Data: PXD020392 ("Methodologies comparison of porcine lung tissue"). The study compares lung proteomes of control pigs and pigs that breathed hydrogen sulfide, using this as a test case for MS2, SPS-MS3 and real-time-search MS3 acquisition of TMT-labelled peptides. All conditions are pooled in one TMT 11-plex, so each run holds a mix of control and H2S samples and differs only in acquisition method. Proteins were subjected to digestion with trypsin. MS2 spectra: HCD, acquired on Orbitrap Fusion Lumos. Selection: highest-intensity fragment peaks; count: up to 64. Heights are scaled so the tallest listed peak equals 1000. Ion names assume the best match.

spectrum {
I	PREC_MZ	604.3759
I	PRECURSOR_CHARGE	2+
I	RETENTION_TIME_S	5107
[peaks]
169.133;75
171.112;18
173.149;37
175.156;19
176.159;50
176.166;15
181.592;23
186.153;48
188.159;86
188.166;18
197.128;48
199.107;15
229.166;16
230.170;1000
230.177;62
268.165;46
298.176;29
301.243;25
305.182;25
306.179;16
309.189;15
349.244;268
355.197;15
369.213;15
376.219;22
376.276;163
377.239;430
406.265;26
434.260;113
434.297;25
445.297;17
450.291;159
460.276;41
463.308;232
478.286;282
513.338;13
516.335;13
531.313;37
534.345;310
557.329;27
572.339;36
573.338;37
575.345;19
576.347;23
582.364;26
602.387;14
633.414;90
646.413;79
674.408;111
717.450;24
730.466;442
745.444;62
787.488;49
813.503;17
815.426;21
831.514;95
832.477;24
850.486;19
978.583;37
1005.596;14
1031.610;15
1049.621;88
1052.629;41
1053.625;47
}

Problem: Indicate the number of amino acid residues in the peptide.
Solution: It has 7 residues.

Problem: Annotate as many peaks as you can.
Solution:
| m/z | ion |
|---|---|
| 169.133 | int(PV-CO) |
| 171.112 | int(VA) |
| 197.128 | int(PV) |
| 199.107 | int(TP) |
| 230.170 | tag ion |
| 268.165 | int(PVA) |
| 298.176 | int(TPV) |
| 349.244 | a1 |
| 355.197 | int(PVAS) |
| 369.213 | int(TPVA) |
| 376.276 | y1 |
| 377.239 | b1 |
| 445.297 | y2-H2O |
| 450.291 | a2 |
| 460.276 | b2-H2O |
| 463.308 | y2 |
| 478.286 | b2 |
| 516.335 | y3-H2O |
| 534.345 | y3 |
| 557.329 | b3-H2O |
| 575.345 | b3 |
| 633.414 | y4 |
| 646.413 | a4 |
| 674.408 | b4 |
| 717.450 | a5 |
| 730.466 | y5 |
| 745.444 | b5 |
| 813.503 | y6-H2O |
| 831.514 | y6 |
| 832.477 | b6 |

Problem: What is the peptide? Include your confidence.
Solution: [TMT6plex]-FTPVASK[TMT6plex] - near certain, 99%